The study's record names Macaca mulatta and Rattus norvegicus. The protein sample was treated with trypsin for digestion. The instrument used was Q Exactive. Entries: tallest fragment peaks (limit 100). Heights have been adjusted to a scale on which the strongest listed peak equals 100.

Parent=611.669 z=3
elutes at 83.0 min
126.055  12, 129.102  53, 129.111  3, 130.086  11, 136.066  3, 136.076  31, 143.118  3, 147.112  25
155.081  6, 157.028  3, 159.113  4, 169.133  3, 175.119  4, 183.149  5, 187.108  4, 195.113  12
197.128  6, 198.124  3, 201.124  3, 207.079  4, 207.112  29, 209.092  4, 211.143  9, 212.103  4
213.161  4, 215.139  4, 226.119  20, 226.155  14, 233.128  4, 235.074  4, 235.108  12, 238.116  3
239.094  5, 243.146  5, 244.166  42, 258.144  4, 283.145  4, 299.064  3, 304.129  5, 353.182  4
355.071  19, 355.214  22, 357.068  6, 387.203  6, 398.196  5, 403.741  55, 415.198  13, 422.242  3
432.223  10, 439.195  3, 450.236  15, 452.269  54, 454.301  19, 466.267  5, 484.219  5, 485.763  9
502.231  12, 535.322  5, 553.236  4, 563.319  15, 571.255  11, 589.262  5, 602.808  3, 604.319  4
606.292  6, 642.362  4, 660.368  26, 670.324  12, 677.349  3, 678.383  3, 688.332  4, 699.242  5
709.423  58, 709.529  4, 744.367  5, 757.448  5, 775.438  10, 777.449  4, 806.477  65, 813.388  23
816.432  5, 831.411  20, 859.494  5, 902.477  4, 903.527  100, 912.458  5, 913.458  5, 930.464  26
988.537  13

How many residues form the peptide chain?
The peptide has 18 residues.

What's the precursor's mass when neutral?
Computed: 1831.985 Da. Method: (m/z − 1.00728) × 3.

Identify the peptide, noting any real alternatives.
NKPGPYSSVPPPSAPLPK [very high]

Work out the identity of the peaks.
  147.112 y1
  244.166 y2
  454.301 y4
  709.423 y7
  355.214 y7++
  806.477 y8
  403.741 y8++
  903.527 y9
  452.269 y9++
  243.146 b2
  744.367 b7
  930.464 b9
  129.102 y1-H2O
  130.086 y1-NH3
  226.155 y2-H2O
  226.119 b2-NH3
  813.388 b8-H2O
  912.458 b9-H2O
  602.808 b12-NH3++
  902.477 a9
  155.081 int. PG
  159.113 int. SV-CO
  169.133 int. VP-CO
  183.149 int. PL-CO
  187.108 int. SV
  195.113 int. PP
  197.128 int. VP
  211.143 int. PL
  353.182 int. PPSA
  415.198 int. PGPY
  450.236 int. PPPSA
  466.267 int. PSAPL
  502.231 int. PGPYS
  563.319 int. PPSAPL
  589.262 int. PGPYSS
  136.076 imm(Y)
  913.458 b9-H2O isotope